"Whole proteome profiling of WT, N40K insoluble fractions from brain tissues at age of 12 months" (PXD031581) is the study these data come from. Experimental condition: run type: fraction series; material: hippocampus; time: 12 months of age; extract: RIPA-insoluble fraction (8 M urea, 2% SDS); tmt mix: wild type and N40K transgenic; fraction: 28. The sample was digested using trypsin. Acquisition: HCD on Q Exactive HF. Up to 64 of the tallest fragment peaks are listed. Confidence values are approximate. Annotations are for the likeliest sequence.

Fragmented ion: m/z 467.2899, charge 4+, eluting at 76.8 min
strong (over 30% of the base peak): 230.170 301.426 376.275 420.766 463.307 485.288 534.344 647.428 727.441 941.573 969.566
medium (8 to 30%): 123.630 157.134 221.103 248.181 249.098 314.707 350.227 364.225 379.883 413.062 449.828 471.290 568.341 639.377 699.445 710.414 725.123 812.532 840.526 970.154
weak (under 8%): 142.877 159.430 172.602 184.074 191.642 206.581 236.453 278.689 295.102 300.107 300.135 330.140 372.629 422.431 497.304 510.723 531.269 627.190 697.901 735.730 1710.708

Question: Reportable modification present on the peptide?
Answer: Yes. Reportable: a TMT 6/10/11-plex tag on the N-terminus and a TMT 6/10/11-plex tag on K14.

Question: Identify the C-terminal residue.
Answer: Lysine, symbol K.

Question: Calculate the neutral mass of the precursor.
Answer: 1865.130 Da, calculated as (m/z − 1.00728) × 4.

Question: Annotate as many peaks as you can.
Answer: {"b8^2": 485.288, "y3": 534.344, "y2": 463.307, "y4": 647.428, "tag ion": 230.170, "b6": 727.441, "b8": 969.566, "y1": 376.275, "b7^2": 420.766, "a8": 941.573, "b6^2": 364.225, "a6": 699.445, "a7": 812.532, "b6-NH3": 710.414, "b5-NH3": 639.377, "b7": 840.526, "b4-NH3": 568.341, "b3-NH3": 497.304}

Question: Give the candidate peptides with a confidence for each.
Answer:
1. [TMT6plex]-RAGAAALEHLLASK[TMT6plex]	99%

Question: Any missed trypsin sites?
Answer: Cleavage did not occur after R1; the total is 1.